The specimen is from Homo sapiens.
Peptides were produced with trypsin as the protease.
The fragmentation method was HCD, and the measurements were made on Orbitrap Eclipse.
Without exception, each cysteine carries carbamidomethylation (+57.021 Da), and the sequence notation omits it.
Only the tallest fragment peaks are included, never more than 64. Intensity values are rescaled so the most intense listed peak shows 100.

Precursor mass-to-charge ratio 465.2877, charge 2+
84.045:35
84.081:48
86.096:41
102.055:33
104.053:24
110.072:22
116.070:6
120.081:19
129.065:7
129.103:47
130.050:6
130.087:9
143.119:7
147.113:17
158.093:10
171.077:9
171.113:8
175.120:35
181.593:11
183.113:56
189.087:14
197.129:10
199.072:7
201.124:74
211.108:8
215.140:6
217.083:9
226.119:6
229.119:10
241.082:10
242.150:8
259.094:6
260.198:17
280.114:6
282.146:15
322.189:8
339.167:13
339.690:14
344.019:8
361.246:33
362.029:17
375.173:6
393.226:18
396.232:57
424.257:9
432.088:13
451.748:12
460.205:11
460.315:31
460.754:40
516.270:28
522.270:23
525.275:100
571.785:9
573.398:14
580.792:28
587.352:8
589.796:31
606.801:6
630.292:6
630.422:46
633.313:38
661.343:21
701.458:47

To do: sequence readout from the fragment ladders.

The precursor is at m/z 465.2877, its charge is 2+, and its neutral mass is 928.561 Da.

In the y series, reading runs from the C-terminus and begins at water plus a proton (19.018):
y1 147.113: +128.095 = K
y2 260.198: +113.085 = L/I
y3 361.246: +101.048 = T
y4 460.315: +99.069 = V
y5 573.398: +113.083 = L/I
y6 630.422: +57.024 = G
y7 701.458: +71.036 = A
Intact peptide (MH+) less the final y ion: 228.11 = possibly D + L/I, or E + V, or M + P

Together the steps give <gap 228.11>AGLVTLK, with each open stretch written as its mass. I and L are not distinguished.

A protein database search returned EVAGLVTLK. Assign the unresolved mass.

228.11: EV, 228.111 by calculation
The peptide's calculated mass is 928.559 Da.

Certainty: firm
Labelled peaks:
* 201.124 = a2
* 84.081 = K-NH3 immonium
* 701.458 = y7
* 129.103 = y1-H2O
* 630.422 = y6
* 86.096 = L/I immonium
* 84.045 = E-H2O immonium
* 361.246 = y3
* 102.055 = a1
* 460.315 = y4
* 147.113 = y1
* 260.198 = y2
* 282.146 = b3-H2O
* 573.398 = y5
* 339.167 = b4-H2O
* 229.119 = b2
* 130.087 = y1-NH3
* 242.150 = AGL internal
* 211.108 = b2-H2O